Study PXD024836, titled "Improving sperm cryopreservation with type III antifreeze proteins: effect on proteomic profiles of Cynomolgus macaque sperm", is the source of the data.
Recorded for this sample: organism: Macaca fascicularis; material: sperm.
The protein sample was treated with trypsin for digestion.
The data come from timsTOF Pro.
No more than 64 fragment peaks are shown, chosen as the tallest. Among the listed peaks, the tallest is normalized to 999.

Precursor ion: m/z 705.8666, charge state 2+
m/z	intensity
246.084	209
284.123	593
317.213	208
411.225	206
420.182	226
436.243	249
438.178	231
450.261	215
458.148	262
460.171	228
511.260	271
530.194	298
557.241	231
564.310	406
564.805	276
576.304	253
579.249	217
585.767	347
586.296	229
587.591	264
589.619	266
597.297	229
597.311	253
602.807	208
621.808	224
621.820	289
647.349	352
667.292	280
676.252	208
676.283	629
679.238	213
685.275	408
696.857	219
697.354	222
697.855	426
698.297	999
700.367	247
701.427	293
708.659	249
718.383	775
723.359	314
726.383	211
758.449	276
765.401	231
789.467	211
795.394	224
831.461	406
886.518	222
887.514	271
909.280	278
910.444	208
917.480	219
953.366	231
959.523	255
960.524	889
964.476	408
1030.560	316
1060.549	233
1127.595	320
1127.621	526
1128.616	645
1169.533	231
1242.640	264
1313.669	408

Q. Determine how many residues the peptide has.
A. Residues: 14.

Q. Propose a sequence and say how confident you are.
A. PADPAQLAAQMLGK [very high]

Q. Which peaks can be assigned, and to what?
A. b3 = 284.12, y3 = 317.21, y11 2+ = 564.31, y5 = 576.30, y12 2+ = 621.82, y6 = 647.35, parent-H2O 2+ = 696.86, parent-NH3 2+ = 697.35, y7 = 718.38, y8 = 831.46, y9 = 959.52, y10 = 1030.56, y11 = 1127.62, y11 isotope = 1128.62, y12 = 1242.64, y13 = 1313.67